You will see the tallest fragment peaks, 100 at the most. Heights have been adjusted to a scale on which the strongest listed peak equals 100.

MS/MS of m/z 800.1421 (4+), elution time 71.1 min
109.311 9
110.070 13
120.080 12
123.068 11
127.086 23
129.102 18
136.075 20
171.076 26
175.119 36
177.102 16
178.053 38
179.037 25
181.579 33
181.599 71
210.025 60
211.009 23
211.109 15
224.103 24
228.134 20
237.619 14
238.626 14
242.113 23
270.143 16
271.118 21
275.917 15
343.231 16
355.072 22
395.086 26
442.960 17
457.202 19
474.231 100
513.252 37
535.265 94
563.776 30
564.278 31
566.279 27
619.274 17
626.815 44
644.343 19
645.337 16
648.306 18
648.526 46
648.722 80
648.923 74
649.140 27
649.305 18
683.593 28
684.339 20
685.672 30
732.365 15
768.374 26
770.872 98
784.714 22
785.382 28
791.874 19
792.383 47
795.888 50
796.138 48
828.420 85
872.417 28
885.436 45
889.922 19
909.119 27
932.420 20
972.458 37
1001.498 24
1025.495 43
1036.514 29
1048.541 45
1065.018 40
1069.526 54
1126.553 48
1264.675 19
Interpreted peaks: [(127.086, "a2"), (175.119, "y1"), (224.103, "b3-18"), (228.134, "int VGA"), (237.619, "y4^2+"), (242.113, "b3"), (457.202, "y4-17"), (474.231, "y4"), (535.265, "y11^2+"), (563.776, "y12^2+"), (564.278, "y12^2+ iso1"), (644.343, "y6"), (795.888, "p-17^4+"), (796.138, "p-17^4+ iso1"), (828.420, "y8"), (872.417, "b20^2+"), (885.436, "y9"), (1036.514, "b24^2+"), (1065.018, "b25^2+"), (1069.526, "y11"), (1126.553, "y12")]
Peptide candidates:
* GPSGPP[+15.9949]GPDGNKGEPGVVGAVGTAGPSGPSGLP[+15.9949]GER (very weak)
* GPSGPPGPDGNKGEP[+15.9949]GVVGAVGTAGPSGPSGLP[+15.9949]GER (very weak)
These differ only in where the modification sits.
Neutral mass: 3196.539 Da

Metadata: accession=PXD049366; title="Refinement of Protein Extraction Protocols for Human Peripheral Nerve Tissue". The sample under study is from Homo sapiens. The sample: material: sural nerve tissue, fresh frozen; extract: RIPA buffer then 8 M urea, Bullet Blender; dose: 600 µg tissue. Enzyme: trypsin. Instrument: Orbitrap Eclipse (fragmentation by HCD).